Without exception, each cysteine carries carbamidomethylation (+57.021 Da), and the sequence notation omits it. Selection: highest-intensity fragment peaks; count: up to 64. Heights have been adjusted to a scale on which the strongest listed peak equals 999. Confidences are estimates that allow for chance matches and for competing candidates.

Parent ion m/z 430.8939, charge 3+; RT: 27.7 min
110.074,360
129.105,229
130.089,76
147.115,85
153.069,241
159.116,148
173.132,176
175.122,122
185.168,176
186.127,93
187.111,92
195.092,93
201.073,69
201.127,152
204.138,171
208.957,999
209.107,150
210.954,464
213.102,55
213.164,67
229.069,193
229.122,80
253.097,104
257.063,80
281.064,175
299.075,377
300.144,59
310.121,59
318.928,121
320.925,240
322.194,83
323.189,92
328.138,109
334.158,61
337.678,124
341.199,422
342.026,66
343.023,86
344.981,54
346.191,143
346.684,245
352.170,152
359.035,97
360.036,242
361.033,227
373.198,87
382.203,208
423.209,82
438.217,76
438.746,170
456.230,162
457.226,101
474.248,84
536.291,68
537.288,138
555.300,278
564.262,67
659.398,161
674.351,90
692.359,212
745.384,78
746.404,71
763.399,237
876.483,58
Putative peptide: (ac)-ICVLAHVDHGK (0.99)
Modifications: acetylation on the N-terminus; Chemical formula: C56H91N17O16S; Calculated mass: 1289.6550 Da; Source protein: Elongation factor-like GTPase 1 (EFL1, Q7Z2Z2); Location: 22-32; Protein's organism: Homo sapiens
Labelled peaks: 110.07 imm. H, 129.11 y1-H2O, 130.09 y1-NH3, 147.12 y1, 186.13 y2-H2O, 187.11 y2-NH3, 204.14 y2, 310.12 internal DHG, 322.19 internal LAH, 323.19 y3-H2O, 337.68 y6-H2O^2, 341.20 y3, 346.68 y6^2, 352.17 internal HVD, 373.20 y7-H2O^2, 382.20 y7^2, 423.21 internal AHVD, 438.22 y4-H2O, 438.75 y8^2, 456.23 y4, 537.29 y5-H2O, 555.30 y5, 674.35 y6-H2O, 692.36 y6, 745.38 y7-H2O, 763.40 y7, 876.48 y8

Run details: The sample originates from Homo sapiens. Tandem mass spectra were obtained by HCD.